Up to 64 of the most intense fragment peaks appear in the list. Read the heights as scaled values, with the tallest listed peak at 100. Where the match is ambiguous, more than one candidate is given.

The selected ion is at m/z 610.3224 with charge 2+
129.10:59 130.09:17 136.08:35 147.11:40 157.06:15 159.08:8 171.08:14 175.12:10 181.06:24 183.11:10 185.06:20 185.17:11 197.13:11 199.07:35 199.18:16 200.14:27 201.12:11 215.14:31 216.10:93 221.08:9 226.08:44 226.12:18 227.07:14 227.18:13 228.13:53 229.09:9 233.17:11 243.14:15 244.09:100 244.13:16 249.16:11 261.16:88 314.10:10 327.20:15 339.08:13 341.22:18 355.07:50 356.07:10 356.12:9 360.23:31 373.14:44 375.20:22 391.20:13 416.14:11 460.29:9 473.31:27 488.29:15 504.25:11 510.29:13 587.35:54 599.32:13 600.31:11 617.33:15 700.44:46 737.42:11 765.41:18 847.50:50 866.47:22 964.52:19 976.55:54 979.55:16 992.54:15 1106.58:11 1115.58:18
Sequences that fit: {"NEEFLNLVNK": "almost certain"}
Modified residues: none
Calculated monoisotopic mass: 1218.6245 Da
Share of listed intensity explained: 59%
Explained peaks: 129.10 (y1-H2O), 130.09 (y1-NH3), 147.11 (y1), 200.14 (internal LN-CO), 216.10 (a2), 226.08 (b2-H2O), 227.07 (b2-NH3), 228.13 (internal LN), 244.09 (b2), 244.13 (y2-NH3), 261.16 (y2), 327.20 (internal NLV), 341.22 (internal LNL), 360.23 (y3), 373.14 (b3), 375.20 (internal FLN), 473.31 (y4), 488.29 (internal FLNL), 504.25 (internal EFLN), 587.35 (y5), 700.44 (y6), 847.50 (y7), 976.55 (y8)

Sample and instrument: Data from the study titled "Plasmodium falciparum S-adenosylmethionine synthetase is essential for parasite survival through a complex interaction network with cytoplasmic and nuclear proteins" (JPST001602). Sample details: organism: Plasmodium falciparum; strain: NF54; extract: streptavidin pull-down of biotinylated proteins; method: nanoLC-MS/MS Orbitrap Exploris 480 DDA positive mode. The peptides result from digestion with trypsin. The fragments were produced by HCD.